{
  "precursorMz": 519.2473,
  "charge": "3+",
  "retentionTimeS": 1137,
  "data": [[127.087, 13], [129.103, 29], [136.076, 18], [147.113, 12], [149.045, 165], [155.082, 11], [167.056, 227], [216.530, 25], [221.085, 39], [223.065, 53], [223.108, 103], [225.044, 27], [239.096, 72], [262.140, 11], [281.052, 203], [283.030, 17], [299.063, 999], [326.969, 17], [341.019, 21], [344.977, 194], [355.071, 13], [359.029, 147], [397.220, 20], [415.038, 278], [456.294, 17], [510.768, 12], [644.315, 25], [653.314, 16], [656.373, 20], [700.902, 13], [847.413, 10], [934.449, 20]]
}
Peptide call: SYENKSGETQAVDK
Certainty: very likely, 90%
Precursor error: +2.5 ppm
Matched intensity: 8%
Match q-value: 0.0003
Organism: Mus musculus
Precursor neutral mass: 1554.720 Da
Order not shown by the fragments: S1-Y2, E3-K5, G7-V12
Matched peaks:
ion	m/z
y1-H2O	129.103
imm(Y)	136.076
y1	147.113
a2	223.108
y2	262.140
y12++	653.314
y8	847.413
y9	934.449

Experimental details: organism=Mus musculus. Sample details: strain: NRAS-mutated mouse melanoma cells; material: cultured melanoma cells; medium: HAM F-12 with 10% fetal bovine serum; extract: anti-ARAF immunoprecipitation, on-bead tryptic digest. The digest was prepared with trypsin. Mass spectrometer Q Exactive HF-X, fragmentation HCD.